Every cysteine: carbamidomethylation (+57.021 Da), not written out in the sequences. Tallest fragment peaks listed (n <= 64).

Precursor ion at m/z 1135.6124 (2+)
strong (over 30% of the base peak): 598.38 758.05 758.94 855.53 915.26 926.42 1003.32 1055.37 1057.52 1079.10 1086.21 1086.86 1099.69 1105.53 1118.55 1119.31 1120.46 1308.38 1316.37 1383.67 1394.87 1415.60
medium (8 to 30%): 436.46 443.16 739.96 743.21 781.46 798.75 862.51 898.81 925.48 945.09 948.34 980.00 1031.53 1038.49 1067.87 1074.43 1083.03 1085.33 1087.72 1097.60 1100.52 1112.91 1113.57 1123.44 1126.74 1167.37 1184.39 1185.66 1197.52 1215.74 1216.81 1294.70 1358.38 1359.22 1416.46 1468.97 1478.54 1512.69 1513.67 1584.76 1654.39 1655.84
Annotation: y10 at 1086.86, y11 +E at 1215.74, y13 +AE at 1415.60, y16^2+ +RQE at 915.26, y19^2+ +AKE at 1079.10, b5 at 598.38, b7 +QE at 855.53, b8 +A at 926.42, b9 +E at 1055.37, b10 +E at 1184.39, b12 +AK at 1383.67, b13 +E at 1512.69, y4-18 at 443.16, y11-18 at 1197.52, y15-17 at 1655.84, b9-17 at 1038.49, b10-17 at 1167.37, precursor-18^2+ at 1126.74, y10 iso1 at 1087.72, y11 iso1 at 1216.81, y13 iso1 at 1416.46, b13 iso1 at 1513.67
Sequences that fit:
#1 LAKERQEAEEAKEALLQASR, secure
Chemical formula: C95H164N30O34
Theoretical neutral mass: 2269.2026 Da
Precursor mass error: +3.4 ppm
Bond coverage: 9 of 19
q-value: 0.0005
Protein: Moesin (MSN, P26038)
Residues: 389-408
Species: Homo sapiens
Measured neutral mass: 2269.210 Da

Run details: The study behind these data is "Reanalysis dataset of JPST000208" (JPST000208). The material is from Homo sapiens. Conditions of this sample: material: cultured cells; health: colorectal cancer; mixed cell lines: SW480 (non-metastatic) and SW620 (metastatic). Proteins were digested with trypsin. Recorded on LTQ Orbitrap Velos. Fragment m/z values are accurate only to about 0.5.